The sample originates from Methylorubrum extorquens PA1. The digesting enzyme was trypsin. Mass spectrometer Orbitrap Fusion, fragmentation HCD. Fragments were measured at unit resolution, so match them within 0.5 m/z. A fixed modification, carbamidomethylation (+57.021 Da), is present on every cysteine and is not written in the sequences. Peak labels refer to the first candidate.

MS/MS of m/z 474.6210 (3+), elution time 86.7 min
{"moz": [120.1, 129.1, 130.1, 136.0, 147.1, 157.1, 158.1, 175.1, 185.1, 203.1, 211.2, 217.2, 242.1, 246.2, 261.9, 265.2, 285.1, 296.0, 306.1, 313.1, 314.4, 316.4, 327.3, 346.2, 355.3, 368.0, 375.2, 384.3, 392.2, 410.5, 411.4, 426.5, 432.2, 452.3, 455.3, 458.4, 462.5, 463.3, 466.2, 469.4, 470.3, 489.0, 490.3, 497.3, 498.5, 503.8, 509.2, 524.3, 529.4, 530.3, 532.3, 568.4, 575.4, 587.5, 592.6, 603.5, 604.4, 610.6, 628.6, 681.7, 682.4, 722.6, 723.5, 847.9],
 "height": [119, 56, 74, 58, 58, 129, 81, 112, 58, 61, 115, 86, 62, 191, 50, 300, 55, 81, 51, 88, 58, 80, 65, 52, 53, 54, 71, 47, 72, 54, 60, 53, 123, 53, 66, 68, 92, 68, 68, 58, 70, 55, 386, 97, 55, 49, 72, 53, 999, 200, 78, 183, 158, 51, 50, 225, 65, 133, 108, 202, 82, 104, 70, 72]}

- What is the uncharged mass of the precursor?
  1420.841 Da, obtained as 3 × (m/z − 1.00728).

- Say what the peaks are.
  175.1 y1 +R | 246.2 y2 +A | 375.2 y3 +E | 432.2 y4 +G | 529.4 y5 +P | 265.2 y5^2 | 628.6 y6 +V | 185.1 b2 +LA | 242.1 b3 +G | 355.3 b4 +L | 426.5 b5 +A | 497.3 b6 +A | 681.7 b8 +LA | 157.1 a2 or y1-H2O | 490.3 y10-H2O^2 or y10-NH3^2 | 610.6 b7 or y13-H2O^2 | 530.3 y5 iso1

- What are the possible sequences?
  {"LAGLAALALVPGEAR": 0.99}

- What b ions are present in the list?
  b2, b3, b4, b5, b6 and b8.

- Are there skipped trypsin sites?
  There are none.

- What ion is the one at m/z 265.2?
  The signal at m/z 265.2 is annotated y5^2: the last 5 residues (PGEAR), charge 2+.

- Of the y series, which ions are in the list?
  y1, y2, y3, y4, y5 and y6.